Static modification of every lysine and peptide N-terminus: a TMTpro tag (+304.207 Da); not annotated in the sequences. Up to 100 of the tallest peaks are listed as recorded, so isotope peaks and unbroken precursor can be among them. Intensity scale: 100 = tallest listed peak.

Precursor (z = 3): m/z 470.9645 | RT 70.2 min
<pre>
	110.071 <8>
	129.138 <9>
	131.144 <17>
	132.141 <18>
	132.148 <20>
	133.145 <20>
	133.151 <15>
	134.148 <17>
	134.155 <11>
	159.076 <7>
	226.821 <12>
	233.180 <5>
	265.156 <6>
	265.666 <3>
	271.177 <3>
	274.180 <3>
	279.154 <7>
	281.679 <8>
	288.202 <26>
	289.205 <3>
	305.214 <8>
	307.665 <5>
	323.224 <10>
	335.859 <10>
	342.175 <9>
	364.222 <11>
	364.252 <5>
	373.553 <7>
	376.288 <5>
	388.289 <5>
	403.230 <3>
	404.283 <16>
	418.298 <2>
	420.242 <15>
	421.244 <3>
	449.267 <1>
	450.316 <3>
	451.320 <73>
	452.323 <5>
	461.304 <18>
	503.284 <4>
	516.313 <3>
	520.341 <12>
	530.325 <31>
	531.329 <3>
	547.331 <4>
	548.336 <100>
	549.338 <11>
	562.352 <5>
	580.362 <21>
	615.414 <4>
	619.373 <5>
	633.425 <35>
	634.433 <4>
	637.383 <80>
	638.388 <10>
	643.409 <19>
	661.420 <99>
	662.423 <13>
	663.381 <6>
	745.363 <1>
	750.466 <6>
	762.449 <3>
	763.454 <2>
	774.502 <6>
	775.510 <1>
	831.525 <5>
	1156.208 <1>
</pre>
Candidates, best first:
#1 VGSLLGEK (confidence 99%)
Formula: C51[13C]14H113N11[15N]4O18
Theoretical neutral mass: 1409.8739 Da
Matched intensity: 79%
Cleavages seen: 7 of 7
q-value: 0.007
Fragment assignments: 129.138 = reporter ion, 131.144 = reporter ion, 132.141 = reporter ion, 132.148 = reporter ion, 133.145 = reporter ion, 133.151 = reporter ion, 134.148 = reporter ion, 134.155 = reporter ion, 281.679 = y_2-H2O^2, 305.214 = tag ion, 376.288 = a_1, 404.283 = b_1, 451.320 = y_1, 452.323 = y_1 isotope, 461.304 = b_2, 520.341 = a_3, 530.325 = b_3-H2O, 531.329 = b_3-H2O isotope, 548.336 = b_3, 549.338 = b_3 isotope, 562.352 = y_2-H2O, 580.362 = y_2, 619.373 = y_3-H2O, 633.425 = a_4, 634.433 = a_4 isotope, 637.383 = y_3, 638.388 = y_3 isotope, 643.409 = b_4-H2O, 661.420 = b_4, 662.423 = b_4 isotope, 750.466 = y_4, 774.502 = b_5, 775.510 = b_5 isotope, 831.525 = b_6

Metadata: Cleaved with trypsin. The peptides were measured on Orbitrap Fusion Lumos.